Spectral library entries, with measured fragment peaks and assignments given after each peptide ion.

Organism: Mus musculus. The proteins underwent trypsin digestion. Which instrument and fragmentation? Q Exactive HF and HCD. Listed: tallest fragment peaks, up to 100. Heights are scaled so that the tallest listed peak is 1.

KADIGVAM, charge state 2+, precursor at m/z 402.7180
120.081[0.03]
127.087[0.06]
129.102[0.15]
133.032[0.37]
150.058[1.00] = y(1)
155.118[0.05]
156.077[0.03]
172.145[0.04] = a(2)
173.092[0.05]
173.129[0.03]
175.090[0.04]
183.150[0.03]
197.129[0.05]
200.140[0.03] = b(2)
201.123[0.05]
204.134[0.05]
215.140[0.03]
221.095[0.32] = y(2)
243.182[0.03]
286.140[0.09] = internal DIG
297.156[0.06] = b(3)-H2O
315.166[0.11] = b(3)
357.176[0.03] = internal ADIG
357.214[0.04]
369.213[0.04]
385.208[0.07] = internal DIGV
386.205[0.05]
428.251[0.07] = b(4)
431.262[0.04]
456.245[0.03]
471.256[0.05]
485.272[0.14] = b(5)
556.347[0.12] = a(6)
584.340[0.17] = b(6)
627.384[0.05] = a(7)
655.376[0.06] = b(7)
Chance of being right: 99%